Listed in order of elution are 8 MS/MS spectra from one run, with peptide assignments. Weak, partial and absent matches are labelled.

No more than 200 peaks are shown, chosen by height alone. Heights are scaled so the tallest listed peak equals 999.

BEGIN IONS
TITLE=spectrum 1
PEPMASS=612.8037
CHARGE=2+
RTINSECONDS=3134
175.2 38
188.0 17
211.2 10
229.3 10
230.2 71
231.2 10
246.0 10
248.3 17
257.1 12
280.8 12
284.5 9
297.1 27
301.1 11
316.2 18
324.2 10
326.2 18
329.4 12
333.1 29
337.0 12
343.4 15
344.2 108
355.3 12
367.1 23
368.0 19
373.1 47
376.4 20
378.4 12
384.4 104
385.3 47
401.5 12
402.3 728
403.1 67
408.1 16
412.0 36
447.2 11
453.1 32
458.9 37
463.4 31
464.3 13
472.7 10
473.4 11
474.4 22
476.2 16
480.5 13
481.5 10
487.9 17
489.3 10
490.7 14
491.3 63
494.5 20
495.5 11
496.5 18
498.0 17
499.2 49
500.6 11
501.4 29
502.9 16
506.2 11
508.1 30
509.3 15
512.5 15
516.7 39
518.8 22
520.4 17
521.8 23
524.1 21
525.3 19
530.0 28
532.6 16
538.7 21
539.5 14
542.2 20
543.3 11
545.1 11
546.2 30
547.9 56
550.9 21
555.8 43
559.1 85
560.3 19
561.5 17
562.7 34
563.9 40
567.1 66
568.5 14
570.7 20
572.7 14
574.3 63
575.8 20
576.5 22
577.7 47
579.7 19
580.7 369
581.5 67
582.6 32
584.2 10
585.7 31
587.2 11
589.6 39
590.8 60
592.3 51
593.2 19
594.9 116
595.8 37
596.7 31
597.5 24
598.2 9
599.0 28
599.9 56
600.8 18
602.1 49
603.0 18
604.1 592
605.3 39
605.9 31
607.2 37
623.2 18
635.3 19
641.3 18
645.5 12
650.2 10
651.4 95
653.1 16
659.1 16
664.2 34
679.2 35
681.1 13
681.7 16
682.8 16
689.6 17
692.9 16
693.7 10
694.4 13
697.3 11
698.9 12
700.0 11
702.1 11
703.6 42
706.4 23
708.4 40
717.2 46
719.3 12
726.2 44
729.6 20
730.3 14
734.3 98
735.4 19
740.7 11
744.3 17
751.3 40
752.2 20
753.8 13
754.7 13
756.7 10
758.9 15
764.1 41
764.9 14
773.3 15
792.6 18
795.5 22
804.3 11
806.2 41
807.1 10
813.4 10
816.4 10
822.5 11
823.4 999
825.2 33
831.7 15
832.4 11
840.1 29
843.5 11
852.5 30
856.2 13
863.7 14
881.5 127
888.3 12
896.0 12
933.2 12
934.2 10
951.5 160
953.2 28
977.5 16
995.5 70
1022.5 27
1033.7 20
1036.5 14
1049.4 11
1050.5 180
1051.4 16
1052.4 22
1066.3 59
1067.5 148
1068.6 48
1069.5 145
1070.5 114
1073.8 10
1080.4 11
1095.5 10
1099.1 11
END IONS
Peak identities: no assignments
Peptide matches: unassigned

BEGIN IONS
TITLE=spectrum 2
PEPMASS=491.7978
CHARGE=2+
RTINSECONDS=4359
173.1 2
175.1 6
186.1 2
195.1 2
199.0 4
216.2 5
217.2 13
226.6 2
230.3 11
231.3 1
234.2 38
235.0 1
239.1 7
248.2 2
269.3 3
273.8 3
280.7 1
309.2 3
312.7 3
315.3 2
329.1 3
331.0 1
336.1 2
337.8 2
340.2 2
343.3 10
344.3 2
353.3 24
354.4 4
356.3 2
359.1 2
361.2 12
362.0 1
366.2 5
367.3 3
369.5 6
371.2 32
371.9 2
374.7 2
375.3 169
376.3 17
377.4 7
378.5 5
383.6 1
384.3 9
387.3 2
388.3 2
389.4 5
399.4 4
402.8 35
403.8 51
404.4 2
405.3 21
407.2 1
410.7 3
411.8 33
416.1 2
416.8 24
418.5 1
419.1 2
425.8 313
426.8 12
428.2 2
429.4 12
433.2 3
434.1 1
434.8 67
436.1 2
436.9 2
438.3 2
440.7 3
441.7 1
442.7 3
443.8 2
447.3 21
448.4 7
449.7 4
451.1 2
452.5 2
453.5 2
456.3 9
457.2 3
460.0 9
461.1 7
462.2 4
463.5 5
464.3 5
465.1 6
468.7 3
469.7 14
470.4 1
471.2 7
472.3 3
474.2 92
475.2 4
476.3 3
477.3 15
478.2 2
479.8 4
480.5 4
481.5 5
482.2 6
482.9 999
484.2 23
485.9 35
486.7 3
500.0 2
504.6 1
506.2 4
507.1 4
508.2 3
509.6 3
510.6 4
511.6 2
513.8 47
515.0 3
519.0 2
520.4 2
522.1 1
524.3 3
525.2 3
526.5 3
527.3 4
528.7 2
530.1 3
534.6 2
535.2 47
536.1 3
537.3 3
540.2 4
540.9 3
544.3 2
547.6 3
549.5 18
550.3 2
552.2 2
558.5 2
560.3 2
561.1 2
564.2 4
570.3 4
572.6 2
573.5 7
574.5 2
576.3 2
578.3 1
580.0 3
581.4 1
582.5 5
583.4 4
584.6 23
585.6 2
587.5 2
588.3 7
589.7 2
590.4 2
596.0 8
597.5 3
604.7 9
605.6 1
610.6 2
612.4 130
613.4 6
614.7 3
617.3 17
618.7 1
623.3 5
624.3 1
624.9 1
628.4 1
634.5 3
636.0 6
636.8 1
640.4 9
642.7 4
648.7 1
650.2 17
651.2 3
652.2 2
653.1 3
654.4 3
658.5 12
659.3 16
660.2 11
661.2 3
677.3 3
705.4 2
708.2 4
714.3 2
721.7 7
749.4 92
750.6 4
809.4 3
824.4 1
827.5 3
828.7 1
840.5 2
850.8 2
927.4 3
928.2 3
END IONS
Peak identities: 234.2: y2, 371.2: y3, 612.4: b4, 749.4: b5, 375.3: b5++, 425.8: b6++, 353.3: y3-H2O, 482.9: prec-H2O++, 354.4: y3-H2O isotope, 613.4: b4 isotope, 750.6: b5 isotope
Peptide matches:
1) (tmt)-LLGVHTN, weak

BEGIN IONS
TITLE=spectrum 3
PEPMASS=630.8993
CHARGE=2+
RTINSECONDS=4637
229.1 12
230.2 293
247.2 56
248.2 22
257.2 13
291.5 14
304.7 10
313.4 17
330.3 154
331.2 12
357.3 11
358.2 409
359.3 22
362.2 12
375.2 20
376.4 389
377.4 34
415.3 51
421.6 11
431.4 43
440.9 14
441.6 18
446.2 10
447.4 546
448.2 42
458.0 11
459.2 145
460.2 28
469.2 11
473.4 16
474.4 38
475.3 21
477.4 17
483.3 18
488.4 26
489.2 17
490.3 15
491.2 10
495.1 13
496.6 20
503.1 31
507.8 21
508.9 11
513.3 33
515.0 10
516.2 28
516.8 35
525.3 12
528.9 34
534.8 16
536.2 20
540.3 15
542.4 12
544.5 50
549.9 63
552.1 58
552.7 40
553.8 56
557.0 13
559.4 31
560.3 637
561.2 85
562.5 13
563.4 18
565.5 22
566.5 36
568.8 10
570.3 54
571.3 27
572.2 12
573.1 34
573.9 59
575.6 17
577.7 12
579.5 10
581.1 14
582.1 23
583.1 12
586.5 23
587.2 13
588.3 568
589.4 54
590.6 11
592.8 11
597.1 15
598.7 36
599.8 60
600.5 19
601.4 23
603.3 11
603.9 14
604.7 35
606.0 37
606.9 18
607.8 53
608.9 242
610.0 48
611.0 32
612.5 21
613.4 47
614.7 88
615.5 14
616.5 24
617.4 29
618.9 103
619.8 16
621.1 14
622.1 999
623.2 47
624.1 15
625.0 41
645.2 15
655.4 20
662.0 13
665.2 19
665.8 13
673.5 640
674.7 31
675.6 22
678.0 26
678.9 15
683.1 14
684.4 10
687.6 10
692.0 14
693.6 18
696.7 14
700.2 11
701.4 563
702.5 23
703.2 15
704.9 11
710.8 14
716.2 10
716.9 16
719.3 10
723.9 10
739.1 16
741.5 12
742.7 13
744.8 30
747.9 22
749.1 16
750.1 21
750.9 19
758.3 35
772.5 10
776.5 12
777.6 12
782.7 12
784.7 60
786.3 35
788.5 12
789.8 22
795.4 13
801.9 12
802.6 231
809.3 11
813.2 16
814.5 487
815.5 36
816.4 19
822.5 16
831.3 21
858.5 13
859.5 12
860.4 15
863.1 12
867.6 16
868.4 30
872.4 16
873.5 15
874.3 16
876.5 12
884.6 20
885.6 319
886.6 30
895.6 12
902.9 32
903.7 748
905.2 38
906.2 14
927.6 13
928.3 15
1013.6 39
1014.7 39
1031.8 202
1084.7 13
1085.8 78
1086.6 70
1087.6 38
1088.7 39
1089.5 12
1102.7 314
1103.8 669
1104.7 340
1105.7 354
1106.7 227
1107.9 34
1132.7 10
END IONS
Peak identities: 376.4: y1, 447.4: y2, 673.5: y4, 802.6: y5, 903.7: y6, 358.2: b1, 459.2: b2, 588.3: b3, 701.4: b4, 814.5: b5, 885.6: b6, 570.3: b3-H2O, 330.3: a1, 431.4: a2, 560.3: a3 or y3, 622.1: prec-H2O++, 377.4: y1 isotope, 448.2: y2 isotope, 460.2: b2 isotope, 589.4: b3 isotope, 674.7: y4 isotope, 702.5: b4 isotope, 815.5: b5 isotope
Peptide matches:
1) (tmt)-QTELLAK(tmt), strong

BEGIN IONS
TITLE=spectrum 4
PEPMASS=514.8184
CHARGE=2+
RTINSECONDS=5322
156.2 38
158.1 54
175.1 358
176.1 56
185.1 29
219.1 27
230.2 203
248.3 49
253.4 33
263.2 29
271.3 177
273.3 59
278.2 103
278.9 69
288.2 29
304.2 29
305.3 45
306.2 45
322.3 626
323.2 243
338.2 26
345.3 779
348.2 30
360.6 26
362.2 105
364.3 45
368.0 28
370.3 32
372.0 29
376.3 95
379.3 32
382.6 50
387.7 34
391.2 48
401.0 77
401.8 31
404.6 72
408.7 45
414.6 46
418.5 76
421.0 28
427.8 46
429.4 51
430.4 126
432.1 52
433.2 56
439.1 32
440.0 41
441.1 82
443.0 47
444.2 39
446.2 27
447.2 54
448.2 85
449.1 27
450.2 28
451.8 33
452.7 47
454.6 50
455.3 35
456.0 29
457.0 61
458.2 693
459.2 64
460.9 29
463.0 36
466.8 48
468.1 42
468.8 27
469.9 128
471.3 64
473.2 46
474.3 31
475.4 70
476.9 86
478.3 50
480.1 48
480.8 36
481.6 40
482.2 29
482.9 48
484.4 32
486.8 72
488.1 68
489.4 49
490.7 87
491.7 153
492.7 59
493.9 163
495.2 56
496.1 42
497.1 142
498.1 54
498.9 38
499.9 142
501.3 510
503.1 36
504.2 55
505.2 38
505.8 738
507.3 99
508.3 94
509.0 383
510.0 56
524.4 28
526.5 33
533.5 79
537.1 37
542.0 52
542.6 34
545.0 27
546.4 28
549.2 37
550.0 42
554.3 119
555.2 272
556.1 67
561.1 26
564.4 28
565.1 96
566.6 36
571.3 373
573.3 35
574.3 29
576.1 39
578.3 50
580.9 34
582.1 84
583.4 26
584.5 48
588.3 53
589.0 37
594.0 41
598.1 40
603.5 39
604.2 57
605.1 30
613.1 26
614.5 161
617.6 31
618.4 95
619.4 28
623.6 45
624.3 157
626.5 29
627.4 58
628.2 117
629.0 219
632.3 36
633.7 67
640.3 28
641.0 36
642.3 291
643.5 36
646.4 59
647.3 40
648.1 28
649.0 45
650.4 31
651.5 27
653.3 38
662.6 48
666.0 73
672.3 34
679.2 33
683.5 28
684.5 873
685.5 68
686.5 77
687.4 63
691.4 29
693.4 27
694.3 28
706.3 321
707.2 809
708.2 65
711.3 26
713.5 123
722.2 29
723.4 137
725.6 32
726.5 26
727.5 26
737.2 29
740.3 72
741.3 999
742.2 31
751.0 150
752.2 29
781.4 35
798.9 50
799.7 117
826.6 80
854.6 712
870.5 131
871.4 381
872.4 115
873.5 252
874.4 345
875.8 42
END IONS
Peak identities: 175.1: y1, 288.2: y2, 571.3: y5, 684.5: y6, 345.3: b1, 458.2: b2, 555.2: b3, 642.3: b4, 741.3: b5, 854.6: b6, 554.3: y5-NH3, 624.3: b4-H2O, 723.4: b5-H2O, 430.4: a2, 505.8: prec-H2O++, 459.2: b2 isotope, 556.1: b3 isotope, 643.5: b4 isotope, 685.5: y6 isotope, 742.2: b5 isotope
Peptide matches:
1) (tmt)-DLPSVLR, strong

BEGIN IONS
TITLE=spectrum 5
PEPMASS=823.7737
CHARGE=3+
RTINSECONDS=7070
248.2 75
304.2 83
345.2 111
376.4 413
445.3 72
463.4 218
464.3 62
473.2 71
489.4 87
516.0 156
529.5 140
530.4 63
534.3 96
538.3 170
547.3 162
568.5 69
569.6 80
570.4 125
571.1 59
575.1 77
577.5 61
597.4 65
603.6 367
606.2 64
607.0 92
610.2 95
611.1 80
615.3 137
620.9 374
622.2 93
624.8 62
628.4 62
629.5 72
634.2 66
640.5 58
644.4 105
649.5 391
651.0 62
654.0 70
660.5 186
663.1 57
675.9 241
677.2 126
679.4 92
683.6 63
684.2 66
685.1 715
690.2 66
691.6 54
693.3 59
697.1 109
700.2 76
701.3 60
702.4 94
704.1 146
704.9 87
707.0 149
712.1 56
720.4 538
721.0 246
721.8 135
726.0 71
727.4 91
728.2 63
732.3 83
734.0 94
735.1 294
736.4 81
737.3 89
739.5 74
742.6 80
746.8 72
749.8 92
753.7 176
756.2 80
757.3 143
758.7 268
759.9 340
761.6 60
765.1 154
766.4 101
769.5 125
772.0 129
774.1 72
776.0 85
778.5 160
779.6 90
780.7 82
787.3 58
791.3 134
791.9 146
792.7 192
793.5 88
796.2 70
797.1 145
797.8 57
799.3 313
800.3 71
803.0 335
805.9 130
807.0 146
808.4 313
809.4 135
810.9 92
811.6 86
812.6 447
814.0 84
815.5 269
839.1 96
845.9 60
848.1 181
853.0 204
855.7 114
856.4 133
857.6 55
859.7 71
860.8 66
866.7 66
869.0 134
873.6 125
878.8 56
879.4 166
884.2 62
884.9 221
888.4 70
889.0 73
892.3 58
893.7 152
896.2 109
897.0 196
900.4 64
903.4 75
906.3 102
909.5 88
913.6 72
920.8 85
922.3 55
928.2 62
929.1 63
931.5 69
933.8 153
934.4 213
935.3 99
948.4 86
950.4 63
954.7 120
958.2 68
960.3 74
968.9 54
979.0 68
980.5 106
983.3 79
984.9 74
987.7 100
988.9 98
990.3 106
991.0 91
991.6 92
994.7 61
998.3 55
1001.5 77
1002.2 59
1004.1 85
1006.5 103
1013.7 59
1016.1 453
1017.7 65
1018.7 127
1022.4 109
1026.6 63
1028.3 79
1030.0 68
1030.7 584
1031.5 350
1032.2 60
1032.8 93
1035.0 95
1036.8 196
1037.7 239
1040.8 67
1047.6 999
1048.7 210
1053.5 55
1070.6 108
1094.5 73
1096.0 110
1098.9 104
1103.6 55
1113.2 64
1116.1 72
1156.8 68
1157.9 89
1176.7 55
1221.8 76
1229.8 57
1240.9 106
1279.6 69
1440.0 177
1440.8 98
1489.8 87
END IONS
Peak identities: 376.4: y1, 463.4: y2, 534.3: y3, 1030.7: y8, 1229.8: y11, 1489.8: y13, 489.4: b3, 691.6: b5, 980.5: b8, 1240.9: b10, 620.9: b10++, 649.5: b11++, 685.1: b12++, 720.4: b13++, 1004.1: b19++, 1047.6: b20++, 759.9: b14-H2O++, 464.3: y2 isotope, 1031.5: y8 isotope
Peptide matches:
1) (tmt)-ATSTTMASLFGAAPAQEAASK(tmt), strong

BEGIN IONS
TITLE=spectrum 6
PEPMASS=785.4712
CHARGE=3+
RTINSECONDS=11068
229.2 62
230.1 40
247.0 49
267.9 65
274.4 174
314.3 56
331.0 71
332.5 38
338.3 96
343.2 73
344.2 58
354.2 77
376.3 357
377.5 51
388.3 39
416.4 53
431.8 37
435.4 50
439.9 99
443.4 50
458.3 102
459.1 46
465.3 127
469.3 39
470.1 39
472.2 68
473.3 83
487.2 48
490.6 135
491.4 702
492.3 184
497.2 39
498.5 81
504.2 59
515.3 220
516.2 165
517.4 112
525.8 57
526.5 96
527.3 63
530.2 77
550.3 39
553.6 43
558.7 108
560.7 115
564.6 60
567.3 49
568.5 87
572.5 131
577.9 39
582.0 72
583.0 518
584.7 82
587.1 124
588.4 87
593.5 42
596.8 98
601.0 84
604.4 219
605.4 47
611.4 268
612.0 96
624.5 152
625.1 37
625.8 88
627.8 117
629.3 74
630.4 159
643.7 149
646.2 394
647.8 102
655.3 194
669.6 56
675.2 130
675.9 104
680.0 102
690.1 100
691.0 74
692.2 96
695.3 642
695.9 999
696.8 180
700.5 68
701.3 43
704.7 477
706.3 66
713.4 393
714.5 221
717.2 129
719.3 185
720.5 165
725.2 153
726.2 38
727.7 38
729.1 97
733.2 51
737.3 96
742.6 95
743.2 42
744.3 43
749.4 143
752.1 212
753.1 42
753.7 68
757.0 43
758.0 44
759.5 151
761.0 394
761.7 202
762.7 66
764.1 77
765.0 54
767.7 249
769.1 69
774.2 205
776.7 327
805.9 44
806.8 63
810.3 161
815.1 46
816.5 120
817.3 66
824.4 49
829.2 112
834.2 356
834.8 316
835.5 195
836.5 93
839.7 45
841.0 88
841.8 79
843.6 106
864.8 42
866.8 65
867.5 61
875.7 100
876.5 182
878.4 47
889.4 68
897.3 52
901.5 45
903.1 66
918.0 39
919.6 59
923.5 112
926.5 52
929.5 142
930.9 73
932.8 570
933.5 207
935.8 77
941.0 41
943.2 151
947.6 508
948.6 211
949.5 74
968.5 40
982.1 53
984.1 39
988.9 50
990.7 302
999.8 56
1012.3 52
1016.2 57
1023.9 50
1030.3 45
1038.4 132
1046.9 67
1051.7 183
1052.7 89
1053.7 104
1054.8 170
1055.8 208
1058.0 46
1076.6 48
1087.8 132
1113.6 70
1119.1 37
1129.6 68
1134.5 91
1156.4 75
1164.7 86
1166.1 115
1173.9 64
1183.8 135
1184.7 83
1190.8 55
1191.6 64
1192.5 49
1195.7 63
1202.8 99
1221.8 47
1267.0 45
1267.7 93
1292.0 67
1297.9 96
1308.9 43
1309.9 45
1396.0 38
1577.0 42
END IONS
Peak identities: 376.3: y1, 491.4: y2, 604.4: y3, 719.3: y4, 834.2: y5, 947.6: y6, 343.2: b1, 487.2: b3, 713.4: b5, 1051.7: b9, 526.5: b9++, 1164.7: b10, 583.0: b10++, 1221.8: b11, 611.4: b11++, 1308.9: b12, 655.3: b12++, 704.7: b13++, 761.0: b14++, 932.8: b17++, 473.3: y2-H2O, 816.5: y5-H2O, 929.5: y6-H2O, 646.2: b12-H2O++, 695.3: b13-H2O++ or b5-H2O, 377.5: y1 isotope, 492.3: y2 isotope, 605.4: y3 isotope, 714.5: b5 isotope, 817.3: y5-H2O isotope, 948.6: y6 isotope, 1052.7: b9 isotope
Peptide matches:
1) (tmt)-IGSLIAGPLLGSVLDDIDK(tmt), very strong

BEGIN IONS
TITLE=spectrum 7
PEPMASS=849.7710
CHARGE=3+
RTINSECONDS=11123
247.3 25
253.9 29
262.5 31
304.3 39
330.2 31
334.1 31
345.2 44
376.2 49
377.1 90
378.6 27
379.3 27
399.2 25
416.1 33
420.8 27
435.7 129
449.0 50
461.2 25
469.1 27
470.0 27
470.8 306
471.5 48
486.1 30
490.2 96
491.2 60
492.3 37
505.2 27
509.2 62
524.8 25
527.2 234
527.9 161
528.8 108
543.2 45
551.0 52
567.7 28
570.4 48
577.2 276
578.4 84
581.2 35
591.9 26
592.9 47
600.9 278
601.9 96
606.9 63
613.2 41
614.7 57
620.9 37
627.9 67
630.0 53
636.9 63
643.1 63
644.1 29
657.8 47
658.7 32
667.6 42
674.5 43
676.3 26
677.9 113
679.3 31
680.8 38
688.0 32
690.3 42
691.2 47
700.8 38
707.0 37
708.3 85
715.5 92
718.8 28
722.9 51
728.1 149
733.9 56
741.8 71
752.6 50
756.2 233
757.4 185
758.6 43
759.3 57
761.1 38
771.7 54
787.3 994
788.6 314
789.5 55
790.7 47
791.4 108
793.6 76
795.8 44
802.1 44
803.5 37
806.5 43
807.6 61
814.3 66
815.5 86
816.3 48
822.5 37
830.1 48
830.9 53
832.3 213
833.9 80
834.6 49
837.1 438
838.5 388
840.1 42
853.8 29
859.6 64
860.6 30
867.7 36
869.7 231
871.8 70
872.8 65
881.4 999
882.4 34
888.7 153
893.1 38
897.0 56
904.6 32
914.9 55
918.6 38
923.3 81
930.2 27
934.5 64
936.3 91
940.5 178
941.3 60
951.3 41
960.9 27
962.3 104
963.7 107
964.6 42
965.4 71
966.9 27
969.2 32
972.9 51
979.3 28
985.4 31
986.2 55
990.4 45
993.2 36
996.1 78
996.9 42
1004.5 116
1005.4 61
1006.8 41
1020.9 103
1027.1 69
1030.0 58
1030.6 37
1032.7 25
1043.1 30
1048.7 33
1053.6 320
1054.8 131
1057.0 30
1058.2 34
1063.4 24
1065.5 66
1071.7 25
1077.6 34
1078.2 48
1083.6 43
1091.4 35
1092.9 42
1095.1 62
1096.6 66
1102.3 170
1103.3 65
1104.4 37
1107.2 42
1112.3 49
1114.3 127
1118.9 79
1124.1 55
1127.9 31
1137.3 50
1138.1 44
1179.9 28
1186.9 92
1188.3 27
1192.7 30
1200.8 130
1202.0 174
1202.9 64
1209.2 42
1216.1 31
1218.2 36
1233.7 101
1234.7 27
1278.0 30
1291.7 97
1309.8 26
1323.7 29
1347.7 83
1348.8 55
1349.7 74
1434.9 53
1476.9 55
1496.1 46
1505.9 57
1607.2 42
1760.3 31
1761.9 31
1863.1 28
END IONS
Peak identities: 490.2: y3, 577.2: y4, 690.3: y5, 787.3: y6, 1233.7: y10, 1347.7: y12, 756.2: b5, 869.7: b6, 940.5: b7, 470.8: b7++, 1053.6: b8, 1200.8: b9, 600.9: b9++, 715.5: b12++, 881.4: b15++, 1186.9: b20++, 578.4: y4 isotope, 1234.7: y10 isotope, 1348.8: y12 isotope
Peptide matches:
1) (tmt)-VDQAILALFGGDDDTPLSWER, very strong

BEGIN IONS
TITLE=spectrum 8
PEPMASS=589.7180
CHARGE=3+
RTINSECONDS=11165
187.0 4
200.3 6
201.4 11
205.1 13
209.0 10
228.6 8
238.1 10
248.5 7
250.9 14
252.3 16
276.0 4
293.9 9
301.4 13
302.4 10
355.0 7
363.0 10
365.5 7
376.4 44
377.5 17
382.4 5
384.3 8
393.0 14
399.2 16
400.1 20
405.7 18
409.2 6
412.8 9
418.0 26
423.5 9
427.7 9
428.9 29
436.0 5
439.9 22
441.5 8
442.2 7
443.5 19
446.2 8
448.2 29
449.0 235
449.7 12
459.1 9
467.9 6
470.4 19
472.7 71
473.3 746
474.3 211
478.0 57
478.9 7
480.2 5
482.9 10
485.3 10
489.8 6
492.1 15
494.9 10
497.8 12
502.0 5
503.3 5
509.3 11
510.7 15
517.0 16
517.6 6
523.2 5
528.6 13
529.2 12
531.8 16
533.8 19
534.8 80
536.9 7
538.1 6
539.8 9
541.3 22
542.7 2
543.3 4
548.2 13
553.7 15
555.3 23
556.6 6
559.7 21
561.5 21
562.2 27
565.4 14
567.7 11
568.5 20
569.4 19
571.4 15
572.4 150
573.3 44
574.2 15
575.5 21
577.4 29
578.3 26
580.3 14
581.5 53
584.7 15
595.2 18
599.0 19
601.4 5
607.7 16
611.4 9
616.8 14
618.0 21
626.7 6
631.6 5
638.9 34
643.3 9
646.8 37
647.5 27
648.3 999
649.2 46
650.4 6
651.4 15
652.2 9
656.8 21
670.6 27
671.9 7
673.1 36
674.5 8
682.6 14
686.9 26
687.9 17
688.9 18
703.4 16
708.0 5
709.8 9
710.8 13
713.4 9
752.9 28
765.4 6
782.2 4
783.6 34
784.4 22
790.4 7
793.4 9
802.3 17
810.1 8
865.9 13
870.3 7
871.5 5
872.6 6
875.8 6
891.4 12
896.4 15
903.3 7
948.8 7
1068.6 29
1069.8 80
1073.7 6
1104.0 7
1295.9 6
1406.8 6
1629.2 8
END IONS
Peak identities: no assignments
Peptide matches: no peptide assigned

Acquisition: The specimen is from Paratrimastix pyriformis. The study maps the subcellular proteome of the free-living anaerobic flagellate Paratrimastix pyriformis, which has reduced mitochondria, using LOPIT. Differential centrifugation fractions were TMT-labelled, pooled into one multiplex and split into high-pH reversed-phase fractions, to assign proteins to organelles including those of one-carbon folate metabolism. Recorded for this sample: material: cells; tmt channels: differential centrifugation subcellular fractions (LOPIT). The protease here was trypsin. The instrument was Orbitrap Fusion, and the fragmentation method was CID. Fragment masses are of low resolution, good to about 0.5 m/z.